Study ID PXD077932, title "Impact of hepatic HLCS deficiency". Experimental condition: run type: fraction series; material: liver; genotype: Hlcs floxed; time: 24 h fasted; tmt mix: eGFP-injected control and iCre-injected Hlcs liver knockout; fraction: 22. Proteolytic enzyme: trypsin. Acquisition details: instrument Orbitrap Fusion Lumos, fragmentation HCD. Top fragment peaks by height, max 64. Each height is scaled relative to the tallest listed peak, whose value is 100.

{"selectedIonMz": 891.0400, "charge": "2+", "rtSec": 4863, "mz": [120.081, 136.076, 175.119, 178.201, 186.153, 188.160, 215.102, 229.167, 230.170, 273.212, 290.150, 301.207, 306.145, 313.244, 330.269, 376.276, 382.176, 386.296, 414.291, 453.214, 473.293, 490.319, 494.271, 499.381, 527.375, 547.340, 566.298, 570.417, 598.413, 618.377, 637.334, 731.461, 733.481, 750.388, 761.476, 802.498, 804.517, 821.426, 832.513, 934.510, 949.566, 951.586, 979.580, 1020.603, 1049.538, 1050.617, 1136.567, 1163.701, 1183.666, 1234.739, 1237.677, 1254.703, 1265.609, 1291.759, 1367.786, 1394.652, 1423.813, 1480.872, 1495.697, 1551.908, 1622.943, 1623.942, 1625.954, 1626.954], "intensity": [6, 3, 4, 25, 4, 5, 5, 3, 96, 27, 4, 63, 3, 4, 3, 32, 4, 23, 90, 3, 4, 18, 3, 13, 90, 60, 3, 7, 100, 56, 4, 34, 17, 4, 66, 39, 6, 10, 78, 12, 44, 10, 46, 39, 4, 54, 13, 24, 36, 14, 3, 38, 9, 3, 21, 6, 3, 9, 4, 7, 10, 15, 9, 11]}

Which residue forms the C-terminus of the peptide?
The residue is lysine (K).

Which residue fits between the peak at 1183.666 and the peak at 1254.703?
The separation is 71.037, consistent with alanine (A) at residue mass 71.037.

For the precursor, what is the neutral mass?
1780.065 Da. Working: subtract the proton mass 1.00728 from the m/z, then multiply by 2.

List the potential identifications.
(tmt)-ALLAYAFALAGNK(tmt)
Match confidence: 0.99

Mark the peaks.
120.081 -> Imm-F, 136.076 -> Imm-Y, 230.170 -> whole tag, 273.212 -> a1, 290.150 -> internal AFA, 301.207 -> b1, 306.145 -> internal AYA, 376.276 -> y1, 382.176 -> internal YAF, 386.296 -> a2, 414.291 -> b2, 453.214 -> internal AYAF, 473.293 -> y2-NH3, 490.319 -> y2, 499.381 -> a3, 527.375 -> b3, 547.340 -> y3, 570.417 -> a4, 598.413 -> b4, 618.377 -> y4, 731.461 -> y5, 733.481 -> a5, 761.476 -> b5, 802.498 -> y6, 804.517 -> a6, 832.513 -> b6, 949.566 -> y7, 951.586 -> a7, 979.580 -> b7, 1020.603 -> y8, 1050.617 -> b8, 1163.701 -> b9, 1183.666 -> y9, 1234.739 -> b10, 1237.677 -> y10-NH3, 1254.703 -> y10, 1291.759 -> b11, 1367.786 -> y11, 1480.872 -> y12